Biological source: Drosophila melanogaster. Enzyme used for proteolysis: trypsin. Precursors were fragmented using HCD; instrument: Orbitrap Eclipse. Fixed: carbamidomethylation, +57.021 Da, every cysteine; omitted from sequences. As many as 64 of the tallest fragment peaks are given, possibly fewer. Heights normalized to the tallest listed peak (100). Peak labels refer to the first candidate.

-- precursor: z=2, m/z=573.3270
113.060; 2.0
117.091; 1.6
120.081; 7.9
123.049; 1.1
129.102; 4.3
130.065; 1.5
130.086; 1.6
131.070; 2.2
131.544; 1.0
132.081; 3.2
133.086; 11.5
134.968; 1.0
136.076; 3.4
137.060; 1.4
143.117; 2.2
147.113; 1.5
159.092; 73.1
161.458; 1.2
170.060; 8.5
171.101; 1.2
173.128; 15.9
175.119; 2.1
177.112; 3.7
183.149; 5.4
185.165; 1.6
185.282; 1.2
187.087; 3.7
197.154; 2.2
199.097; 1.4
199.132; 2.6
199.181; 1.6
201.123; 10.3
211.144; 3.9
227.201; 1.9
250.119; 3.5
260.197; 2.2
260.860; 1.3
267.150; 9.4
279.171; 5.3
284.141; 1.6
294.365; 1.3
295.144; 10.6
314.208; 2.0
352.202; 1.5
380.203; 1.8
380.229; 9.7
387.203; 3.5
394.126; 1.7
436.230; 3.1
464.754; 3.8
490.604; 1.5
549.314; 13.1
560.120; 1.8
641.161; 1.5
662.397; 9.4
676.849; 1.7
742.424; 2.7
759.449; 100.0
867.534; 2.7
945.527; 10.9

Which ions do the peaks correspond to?
y1 +R 175.119, y3 +NF 436.230, y4 +L 549.314, y5 +L 662.397, y6 +P 759.449, y6++ 380.229, y7 +W 945.527, b2 +SL 201.123, b3 +W 387.203, y6-NH3 742.424, y7-NH3++ 464.754, a2 173.128, internal PL-CO 183.149, internal PL 211.144, internal WP 284.141, immonium F 120.081, immonium W 159.092

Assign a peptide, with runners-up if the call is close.
SLWPLLNFR (confidence 0.99)